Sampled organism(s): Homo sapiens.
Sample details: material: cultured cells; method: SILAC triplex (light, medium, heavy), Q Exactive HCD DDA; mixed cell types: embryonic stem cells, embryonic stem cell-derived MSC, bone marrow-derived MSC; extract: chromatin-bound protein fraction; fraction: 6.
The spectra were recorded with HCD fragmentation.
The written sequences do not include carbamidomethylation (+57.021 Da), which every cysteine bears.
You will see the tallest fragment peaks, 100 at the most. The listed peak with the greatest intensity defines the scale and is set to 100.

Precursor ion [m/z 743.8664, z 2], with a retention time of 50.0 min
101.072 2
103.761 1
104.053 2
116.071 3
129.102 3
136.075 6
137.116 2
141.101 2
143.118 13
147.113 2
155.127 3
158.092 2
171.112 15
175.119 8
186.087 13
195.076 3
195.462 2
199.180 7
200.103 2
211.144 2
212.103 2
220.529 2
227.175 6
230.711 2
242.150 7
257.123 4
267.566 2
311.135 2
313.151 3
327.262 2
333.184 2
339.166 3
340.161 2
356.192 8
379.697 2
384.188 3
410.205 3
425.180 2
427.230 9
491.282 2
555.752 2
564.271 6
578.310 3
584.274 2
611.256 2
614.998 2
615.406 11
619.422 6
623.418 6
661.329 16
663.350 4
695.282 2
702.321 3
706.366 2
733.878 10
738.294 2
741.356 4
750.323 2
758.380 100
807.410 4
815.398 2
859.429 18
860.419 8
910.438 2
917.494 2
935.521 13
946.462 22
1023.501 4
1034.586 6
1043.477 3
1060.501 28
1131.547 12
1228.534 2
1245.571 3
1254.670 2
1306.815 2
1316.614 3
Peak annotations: Imm-Y = 136.075 | a2 = 143.118 | y1-NH3 = 158.092 | b2 = 171.112 | y1 = 175.119 | int AN = 186.087 | b3 = 242.150 | int ANA = 257.123 | b4-NH3 = 339.166 | b4 = 356.192 | b5-NH3 = 410.205 | b5 = 427.230 | y4 = 564.271 | int PPPYE = 584.274 | y5 = 661.329 | y6-NH3 = 741.356 | y6 = 758.380 | y7 = 859.429 | y8 = 946.462 | y9-NH3 = 1043.477 | y9 = 1060.501 | y10 = 1131.547 | y11 = 1245.571 | y12 = 1316.614
Suggested sequence: AVANANSTPPPYER - 0.99
Elemental formula: C64H99N19O22 | Monoisotopic mass: 1485.7212 Da | Matched intensity: 64% | Bond coverage: 10 of 13 | Protein match: RNA-binding protein 14 (RBM14, Q96PK6) | Order not fixed by the main ion series: A1-V2, P11-E13